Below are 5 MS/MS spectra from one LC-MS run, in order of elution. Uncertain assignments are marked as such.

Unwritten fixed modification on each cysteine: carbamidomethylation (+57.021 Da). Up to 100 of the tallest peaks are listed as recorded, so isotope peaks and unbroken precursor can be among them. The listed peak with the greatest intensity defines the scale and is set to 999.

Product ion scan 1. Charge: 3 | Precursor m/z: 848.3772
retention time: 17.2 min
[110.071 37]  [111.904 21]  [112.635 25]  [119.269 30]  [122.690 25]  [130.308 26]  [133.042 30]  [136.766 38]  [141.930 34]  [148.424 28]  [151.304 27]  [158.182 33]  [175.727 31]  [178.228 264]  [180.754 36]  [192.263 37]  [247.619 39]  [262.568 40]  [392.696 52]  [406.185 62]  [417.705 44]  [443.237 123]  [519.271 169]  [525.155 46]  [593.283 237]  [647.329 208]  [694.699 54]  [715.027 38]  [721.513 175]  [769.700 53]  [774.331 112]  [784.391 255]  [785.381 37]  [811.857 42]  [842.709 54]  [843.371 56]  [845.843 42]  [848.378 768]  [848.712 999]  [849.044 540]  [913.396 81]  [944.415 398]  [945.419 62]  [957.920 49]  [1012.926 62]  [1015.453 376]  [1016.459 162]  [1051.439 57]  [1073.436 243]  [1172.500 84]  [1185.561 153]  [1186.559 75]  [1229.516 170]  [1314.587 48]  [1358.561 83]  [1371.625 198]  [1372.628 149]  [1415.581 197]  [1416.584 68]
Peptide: TANRPEDECVGEGLACHQLCAR
How sure: 0.99
Ions assigned: {"110.07": "immonium H", "133.04": "immonium C(cam)", "392.70": "y(6)++", "406.19": "y(3)+", "443.24": "b(4)+", "519.27": "y(4)+", "593.28": "y(10)++", "647.33": "y(5)+", "784.39": "y(6)+", "842.71": "precursor-NH3+++", "848.38": "precursor+++", "848.71": "precursor+++ isotope", "849.04": "precursor+++ 2nd isotope", "913.40": "b(8)+", "944.42": "y(7)+", "945.42": "y(7)+ isotope", "1012.93": "b(18)++", "1015.45": "y(8)+", "1016.46": "y(8)+ isotope", "1073.44": "b(9)+", "1172.50": "b(10)+", "1185.56": "y(10)+", "1186.56": "y(10)+ isotope", "1229.52": "b(11)+", "1314.59": "y(11)+", "1358.56": "b(12)+", "1371.63": "y(12)+", "1372.63": "y(12)+ isotope", "1415.58": "b(13)+", "1416.58": "b(13)+ isotope"}

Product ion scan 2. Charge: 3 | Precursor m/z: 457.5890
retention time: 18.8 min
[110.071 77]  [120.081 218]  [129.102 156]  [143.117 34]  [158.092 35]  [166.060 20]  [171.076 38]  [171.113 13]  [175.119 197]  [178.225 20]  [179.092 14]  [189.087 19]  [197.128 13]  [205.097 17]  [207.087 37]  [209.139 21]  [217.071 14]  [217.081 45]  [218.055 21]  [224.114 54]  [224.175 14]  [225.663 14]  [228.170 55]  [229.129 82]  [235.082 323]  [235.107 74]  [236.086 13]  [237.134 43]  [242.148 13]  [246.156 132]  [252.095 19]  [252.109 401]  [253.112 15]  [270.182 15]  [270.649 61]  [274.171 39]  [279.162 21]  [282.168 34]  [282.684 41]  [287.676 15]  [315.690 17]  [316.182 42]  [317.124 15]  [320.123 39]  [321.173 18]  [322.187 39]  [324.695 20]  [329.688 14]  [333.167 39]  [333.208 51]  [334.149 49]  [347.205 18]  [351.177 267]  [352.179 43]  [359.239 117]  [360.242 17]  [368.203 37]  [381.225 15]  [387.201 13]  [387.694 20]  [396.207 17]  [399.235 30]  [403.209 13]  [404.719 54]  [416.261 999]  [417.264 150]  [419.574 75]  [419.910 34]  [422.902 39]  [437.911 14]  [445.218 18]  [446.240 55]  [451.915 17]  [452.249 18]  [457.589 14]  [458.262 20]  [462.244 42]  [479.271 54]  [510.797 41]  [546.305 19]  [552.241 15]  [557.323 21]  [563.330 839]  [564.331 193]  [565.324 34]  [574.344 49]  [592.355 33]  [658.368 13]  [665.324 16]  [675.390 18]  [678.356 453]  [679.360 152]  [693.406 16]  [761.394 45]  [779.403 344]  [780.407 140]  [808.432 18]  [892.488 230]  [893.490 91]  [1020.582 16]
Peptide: NHVKITDFGLAR
How sure: 0.99
Ions assigned: {"110.07": "immonium H", "120.08": "immonium F", "143.12": "internal GL-CO", "158.09": "y(1)-NH3+", "171.11": "internal GL", "175.12": "y(1)+", "189.09": "internal TD-CO", "205.10": "internal FG", "209.14": "internal HV-CO", "217.08": "internal TD", "224.11": "a(2)+", "228.17": "internal VK", "229.13": "y(2)-NH3+", "235.08": "b(2)-NH3+", "236.09": "b(2)-NH3+ isotope", "237.13": "internal HV", "242.15": "internal GLA", "246.16": "y(2)+", "252.11": "b(2)+", "253.11": "b(2)+ isotope", "282.17": "y(5)++", "287.68": "b(5)-H2O++", "320.12": "internal DFG", "333.17": "b(3)-H2O+", "334.15": "b(3)-NH3+", "347.21": "b(6)++", "351.18": "b(3)+", "352.18": "b(3)+ isotope", "359.24": "y(3)+", "360.24": "y(3)+ isotope", "396.21": "b(7)-NH3++", "399.24": "y(4)-NH3+", "404.72": "b(7)++", "416.26": "y(4)+", "417.26": "y(4)+ isotope", "419.57": "y(11)+++", "419.91": "y(11)+++ isotope", "451.92": "precursor-NH3+++", "452.25": "precursor-NH3+++ isotope", "457.59": "precursor+++", "458.26": "internal KITD", "462.24": "b(4)-NH3+", "479.27": "b(4)+", "510.80": "y(9)++", "546.31": "y(5)-NH3+", "563.33": "y(5)+", "564.33": "y(5)+ isotope", "574.34": "b(5)-H2O+", "592.36": "b(5)+", "675.39": "b(6)-H2O+", "678.36": "y(6)+", "679.36": "y(6)+ isotope", "693.41": "b(6)+", "761.39": "y(7)-H2O+", "779.40": "y(7)+", "780.41": "y(7)+ isotope", "808.43": "b(7)+", "892.49": "y(8)+", "893.49": "y(8)+ isotope", "1020.58": "y(9)+"}

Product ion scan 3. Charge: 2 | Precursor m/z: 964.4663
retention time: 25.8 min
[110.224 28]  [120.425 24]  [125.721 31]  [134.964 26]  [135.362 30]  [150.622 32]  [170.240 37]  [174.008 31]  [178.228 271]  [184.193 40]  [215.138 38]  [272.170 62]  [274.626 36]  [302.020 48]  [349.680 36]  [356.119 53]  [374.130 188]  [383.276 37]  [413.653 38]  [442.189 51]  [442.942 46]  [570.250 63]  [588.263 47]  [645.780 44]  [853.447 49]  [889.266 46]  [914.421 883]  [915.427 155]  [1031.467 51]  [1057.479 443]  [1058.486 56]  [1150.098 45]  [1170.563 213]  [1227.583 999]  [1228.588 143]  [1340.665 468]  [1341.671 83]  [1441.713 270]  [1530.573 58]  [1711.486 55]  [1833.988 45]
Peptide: SGGGDLTLGLE[+14.0157]PSEEEAPR
How sure: 0.40
Ions assigned: {"215.14": "internal LT", "272.17": "y(2)+", "356.12": "b(5)-H2O+", "374.13": "b(5)+", "570.25": "b(7)-H2O+", "588.26": "b(7)+", "853.45": "b(10)-H2O+", "914.42": "y(8)+", "915.43": "y(8)+ isotope", "1057.48": "y(9)+", "1058.49": "y(9)+ isotope", "1170.56": "y(10)+", "1227.58": "y(11)+", "1228.59": "y(11)+ isotope", "1340.67": "y(12)+", "1341.67": "y(12)+ isotope", "1441.71": "y(13)+"}

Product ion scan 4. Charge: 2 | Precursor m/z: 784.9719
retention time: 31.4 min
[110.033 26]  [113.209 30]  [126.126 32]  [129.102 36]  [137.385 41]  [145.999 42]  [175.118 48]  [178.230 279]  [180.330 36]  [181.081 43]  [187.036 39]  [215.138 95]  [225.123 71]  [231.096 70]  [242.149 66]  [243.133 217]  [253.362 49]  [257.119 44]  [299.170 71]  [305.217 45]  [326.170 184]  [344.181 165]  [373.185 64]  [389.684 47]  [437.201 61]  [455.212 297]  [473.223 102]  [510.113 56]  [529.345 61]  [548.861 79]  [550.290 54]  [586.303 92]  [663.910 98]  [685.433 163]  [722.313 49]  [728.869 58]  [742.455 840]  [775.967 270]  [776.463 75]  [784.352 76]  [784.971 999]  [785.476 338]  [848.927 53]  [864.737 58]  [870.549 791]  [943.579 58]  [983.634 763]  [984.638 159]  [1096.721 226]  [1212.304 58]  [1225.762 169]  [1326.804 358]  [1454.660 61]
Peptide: [+42.0106]-SLTEILKGGVLIQR
How sure: 0.85
Ions assigned: {"175.12": "y(1)+", "215.14": "a(2)+", "225.12": "b(2)-H2O+", "231.10": "internal TE", "242.15": "internal IQ", "243.13": "b(2)+", "326.17": "b(3)-H2O+", "344.18": "b(3)+", "455.21": "b(4)-H2O+", "473.22": "b(4)+", "529.35": "y(4)+", "548.86": "y(10)++", "586.30": "b(5)+", "663.91": "y(12)++", "685.43": "y(6)+", "742.46": "y(7)+", "775.97": "precursor-H2O++", "776.46": "precursor-H2O++ isotope", "784.97": "precursor++", "785.48": "precursor++ isotope", "870.55": "y(8)+", "983.63": "y(9)+", "984.64": "y(9)+ isotope", "1096.72": "y(10)+", "1225.76": "y(11)+", "1326.80": "y(12)+"}

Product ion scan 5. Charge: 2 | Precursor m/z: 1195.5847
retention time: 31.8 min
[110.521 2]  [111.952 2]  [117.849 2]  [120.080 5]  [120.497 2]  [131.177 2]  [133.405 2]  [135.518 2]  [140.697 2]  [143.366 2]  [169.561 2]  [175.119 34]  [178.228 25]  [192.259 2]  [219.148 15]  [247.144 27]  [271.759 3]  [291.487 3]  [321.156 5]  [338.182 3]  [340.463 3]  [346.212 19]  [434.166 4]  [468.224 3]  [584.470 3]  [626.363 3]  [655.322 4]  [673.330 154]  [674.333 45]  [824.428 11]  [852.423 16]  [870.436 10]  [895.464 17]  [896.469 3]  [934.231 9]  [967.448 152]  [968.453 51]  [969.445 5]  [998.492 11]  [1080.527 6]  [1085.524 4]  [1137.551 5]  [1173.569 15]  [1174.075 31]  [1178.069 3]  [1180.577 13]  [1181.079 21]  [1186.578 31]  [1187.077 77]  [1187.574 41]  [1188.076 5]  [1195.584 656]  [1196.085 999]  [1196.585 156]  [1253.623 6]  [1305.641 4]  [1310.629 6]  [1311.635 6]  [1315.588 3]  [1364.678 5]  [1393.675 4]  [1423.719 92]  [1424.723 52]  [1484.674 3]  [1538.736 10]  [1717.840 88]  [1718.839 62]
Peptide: FVVIQNEDLGPASPLDSTFYR with a sodium ion in place of a proton (+21.982 Da) (unlocalised)
How sure: 0.90
Ions assigned: {"120.08": "immonium F", "175.12": "y(1)+", "219.15": "a(2)+", "247.14": "b(2)+", "321.16": "y(2)-NH3+", "338.18": "y(2)+", "346.21": "b(3)+", "468.22": "y(3)-NH3+", "655.32": "y(5)-H2O+", "673.33": "y(5)+", "674.33": "y(5)+ isotope", "824.43": "a(7)+", "852.42": "b(7)+", "967.45": "b(8)+", "968.45": "b(8)+ isotope", "998.49": "y(8)+", "1080.53": "b(9)+", "1085.52": "y(9)+", "1137.55": "b(10)+", "1186.58": "precursor-H2O++", "1187.08": "precursor-NH3++", "1187.57": "precursor-NH3++ isotope", "1188.08": "precursor-NH3++ 2nd isotope", "1195.58": "precursor++", "1196.09": "precursor++ isotope", "1196.59": "precursor++ 2nd isotope", "1253.62": "y(11)+", "1305.64": "b(12)+", "1310.63": "y(12)+", "1311.64": "y(12)+ isotope", "1423.72": "y(13)+", "1424.72": "y(13)+ isotope", "1538.74": "y(14)+", "1717.84": "b(16)+", "1718.84": "b(16)+ isotope"}

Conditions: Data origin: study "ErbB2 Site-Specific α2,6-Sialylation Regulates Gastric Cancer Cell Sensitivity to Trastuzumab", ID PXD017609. The origin of the sample is Homo sapiens. Conditions of this sample: material: ErbB2 immunoprecipitate, gel band. Enzymatic digestion was performed using trypsin. Mass spectrometer: Orbitrap Fusion. Fragmentation method: HCD.